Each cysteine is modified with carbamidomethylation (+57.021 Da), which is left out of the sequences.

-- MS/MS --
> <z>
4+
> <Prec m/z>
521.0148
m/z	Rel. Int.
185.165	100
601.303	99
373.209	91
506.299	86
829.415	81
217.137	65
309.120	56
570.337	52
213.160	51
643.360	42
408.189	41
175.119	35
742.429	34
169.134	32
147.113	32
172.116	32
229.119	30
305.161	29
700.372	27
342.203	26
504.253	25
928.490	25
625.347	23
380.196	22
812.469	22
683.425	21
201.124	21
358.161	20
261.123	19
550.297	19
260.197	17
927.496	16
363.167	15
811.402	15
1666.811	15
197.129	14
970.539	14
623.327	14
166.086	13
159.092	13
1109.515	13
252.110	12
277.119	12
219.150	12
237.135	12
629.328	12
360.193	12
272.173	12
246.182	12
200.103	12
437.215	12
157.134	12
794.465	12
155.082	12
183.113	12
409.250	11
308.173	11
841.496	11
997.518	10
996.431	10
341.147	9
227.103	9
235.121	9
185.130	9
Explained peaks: 506.299 = y4, 217.137 = a2, 643.360 = y5, 742.429 = y6, 147.113 = y1, 358.161 = int. EEV, 550.297 = y9++, 1666.811 = y14, 970.539 = y8, 360.193 = int. PYV, 246.182 = y2, 437.215 = int. AVHE, 409.250 = y3, 308.173 = int. AVH, 841.496 = y7
Interpretation: MLAVHETAEEEVVHPYVK (99%)
Mods: none
Chemical formula: C93H145N23O29S
Precursor mass error: +0.1 ppm
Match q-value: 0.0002
From protein: Hemerythrin HHE cation binding domain protein (SRIMR7_27820, A0ABY3ZBY9)
Protein's organism: Streptomyces rimosus
Order not shown by the fragments: M1-V4, H5-E9

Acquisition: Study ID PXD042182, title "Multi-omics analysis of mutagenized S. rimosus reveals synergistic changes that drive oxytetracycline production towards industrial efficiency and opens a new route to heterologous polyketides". Organism(s): Streptomyces rimosus subsp. rimosus. Experimental condition: material: cells. Proteins were proteolysed with trypsin. Instrument of acquisition: Q Exactive HF. Multiply charged fragments may be listed at their singly charged m/z, since the data were charge-deconvoluted.